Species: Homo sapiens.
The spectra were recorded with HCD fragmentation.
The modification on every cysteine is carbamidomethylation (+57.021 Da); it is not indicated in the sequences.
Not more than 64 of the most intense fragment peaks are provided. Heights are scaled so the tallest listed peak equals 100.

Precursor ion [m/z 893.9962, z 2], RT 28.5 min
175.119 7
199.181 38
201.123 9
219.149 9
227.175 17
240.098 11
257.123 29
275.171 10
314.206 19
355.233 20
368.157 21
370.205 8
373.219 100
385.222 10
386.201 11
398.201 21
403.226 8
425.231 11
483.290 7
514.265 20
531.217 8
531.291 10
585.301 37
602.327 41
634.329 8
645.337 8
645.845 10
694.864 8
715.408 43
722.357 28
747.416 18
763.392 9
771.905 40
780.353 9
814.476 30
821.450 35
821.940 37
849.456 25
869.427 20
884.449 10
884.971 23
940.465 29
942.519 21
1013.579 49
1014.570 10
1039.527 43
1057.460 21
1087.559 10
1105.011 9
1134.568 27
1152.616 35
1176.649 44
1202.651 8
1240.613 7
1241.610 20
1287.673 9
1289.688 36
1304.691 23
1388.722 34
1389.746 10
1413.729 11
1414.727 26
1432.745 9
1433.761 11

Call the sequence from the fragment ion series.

The precursor's neutral mass is 1785.978 Da, given m/z 893.9962 and charge 2+.

The y series is read from the C-terminus and starts from water plus a proton (19.018):
y2 275.171: +256.153 = possibly K + Q (order not shown)
y3 403.226: +128.055 = Q
y4 531.291: +128.065 = Q
y5 602.327: +71.036 = A
y6 715.408: +113.081 = L/I
y7 814.476: +99.068 = V
y8 942.519: +128.043 = Q
y? 1304.691: +362.172 = an unassigned stretch
y? 1432.745: +128.054 = Q
From: last y ion; to: whole peptide (MH+); difference: 354.24 = an unassigned stretch

Beginning at a proton (1.007), read the b ions from the N-terminus:
b2 227.175: +226.168 = maybe L/I + L/I
b3 355.233: +128.058 = Q
b4 483.290: +128.057 = Q

These steps get as far as <gap 226.168>QQ<gap 362.172>QVLAQQ<gap 256.153>, leaving the gaps open. Mass does not tell L from I, so L stands for either.

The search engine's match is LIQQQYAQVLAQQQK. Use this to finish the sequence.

226.168: LI, 226.168 by calculation
362.172: QYA, 362.159 by calculation
256.153: QK, 256.154 by calculation
Peptide mass: 1785.974 Da (calculated).

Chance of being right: 99%
Annotation:
- 1013.579: y9
- 1176.649: y10
- 715.408: y6
- 602.327: y5
- 199.181: a2
- 585.301: y5-NH3
- 814.476: y7
- 1304.691: y11
- 884.971: precursor-H2O++
- 942.519: y8
- 514.265: y4-NH3
- 355.233: b3
- 227.175: b2
- 386.201: y3-NH3
- 275.171: y2
- 531.291: y4
- 1287.673: y11-NH3
- 1432.745: y12
- 370.205: internal-IQQ
- 403.226: y3
- 483.290: b4
Probable co-eluting peptide: GSPGVVHLVAFHPDPTR, charge 2, m/z 893.47; its peaks: y1 175.119, y3 373.219, b5 398.201, b7 634.329, y6 722.357, b8 747.416, y7 869.427, y8 940.465, y9 1039.527, y10 1152.616, b14 1413.729